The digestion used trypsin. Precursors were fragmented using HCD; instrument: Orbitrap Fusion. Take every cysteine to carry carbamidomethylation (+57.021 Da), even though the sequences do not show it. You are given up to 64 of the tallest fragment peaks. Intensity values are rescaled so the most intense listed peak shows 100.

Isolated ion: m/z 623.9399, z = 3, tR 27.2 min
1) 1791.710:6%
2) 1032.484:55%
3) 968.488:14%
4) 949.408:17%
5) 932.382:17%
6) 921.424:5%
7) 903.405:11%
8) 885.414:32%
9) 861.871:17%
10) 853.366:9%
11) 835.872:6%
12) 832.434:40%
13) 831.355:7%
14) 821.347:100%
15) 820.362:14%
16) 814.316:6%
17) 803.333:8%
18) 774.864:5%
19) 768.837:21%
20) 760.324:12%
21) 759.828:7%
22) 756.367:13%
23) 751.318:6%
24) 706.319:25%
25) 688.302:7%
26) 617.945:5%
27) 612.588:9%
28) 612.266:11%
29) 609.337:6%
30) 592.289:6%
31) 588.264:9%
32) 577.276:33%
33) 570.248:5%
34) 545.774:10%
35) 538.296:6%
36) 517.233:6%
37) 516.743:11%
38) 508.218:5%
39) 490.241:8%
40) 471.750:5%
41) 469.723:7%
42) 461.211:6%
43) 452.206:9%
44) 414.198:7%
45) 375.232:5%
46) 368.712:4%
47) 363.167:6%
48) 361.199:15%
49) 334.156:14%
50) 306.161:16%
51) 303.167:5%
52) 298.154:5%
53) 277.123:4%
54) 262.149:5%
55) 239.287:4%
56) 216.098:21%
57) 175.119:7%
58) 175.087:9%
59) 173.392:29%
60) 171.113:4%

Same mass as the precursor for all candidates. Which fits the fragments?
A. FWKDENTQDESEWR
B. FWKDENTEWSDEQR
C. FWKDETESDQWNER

Option A, FWKDENTQDESEWR.

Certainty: confident, 99%
Assigned peaks: 175.12 y1; 361.20 y2; 490.24 y3; 821.35 y6; 949.41 y7; 768.84 y12++; 861.87 y13++; 334.16 b2; 577.28 b4; 706.32 b5; 820.36 b6; 921.42 b7; 461.21 b7++; 932.38 y7-NH3; 759.83 y12-H2O++; 760.32 y12-NH3++; 853.37 y13-NH3++; 688.30 b5-H2O; 803.33 b6-NH3; 903.41 b7-H2O; 452.21 b7-H2O++; 306.16 a2; 617.95 parent-H2O+++; 216.10 internal NT